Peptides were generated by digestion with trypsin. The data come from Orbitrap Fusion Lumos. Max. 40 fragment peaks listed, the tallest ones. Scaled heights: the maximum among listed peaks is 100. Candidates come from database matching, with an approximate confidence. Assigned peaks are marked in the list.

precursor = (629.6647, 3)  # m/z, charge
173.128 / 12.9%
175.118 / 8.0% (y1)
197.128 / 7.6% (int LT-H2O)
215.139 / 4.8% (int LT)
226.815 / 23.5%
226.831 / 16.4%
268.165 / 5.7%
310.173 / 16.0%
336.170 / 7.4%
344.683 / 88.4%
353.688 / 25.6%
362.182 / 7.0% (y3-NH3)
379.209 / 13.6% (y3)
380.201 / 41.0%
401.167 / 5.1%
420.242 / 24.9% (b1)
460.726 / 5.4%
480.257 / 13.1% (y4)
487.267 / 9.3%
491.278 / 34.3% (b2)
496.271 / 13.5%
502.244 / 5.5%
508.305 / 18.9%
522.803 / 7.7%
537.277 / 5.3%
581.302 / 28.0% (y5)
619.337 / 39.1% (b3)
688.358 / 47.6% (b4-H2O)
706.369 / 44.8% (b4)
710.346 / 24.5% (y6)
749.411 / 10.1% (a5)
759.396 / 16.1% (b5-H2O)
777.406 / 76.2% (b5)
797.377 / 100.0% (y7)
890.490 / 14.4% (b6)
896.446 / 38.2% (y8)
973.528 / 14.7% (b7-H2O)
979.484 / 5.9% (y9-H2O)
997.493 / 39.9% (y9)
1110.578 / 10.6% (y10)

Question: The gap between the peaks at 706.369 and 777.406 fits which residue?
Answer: Difference 71.037, in line with alanine (A) (residue mass 71.037).

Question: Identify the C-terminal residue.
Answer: It is arginine (R).

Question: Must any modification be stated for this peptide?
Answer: Yes. On the peptide: a TMTpro tag on the N-terminus.

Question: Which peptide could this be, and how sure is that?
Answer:
- [TMTpro]-DAQSALTVSETTFGR: confident

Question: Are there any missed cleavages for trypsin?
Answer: No.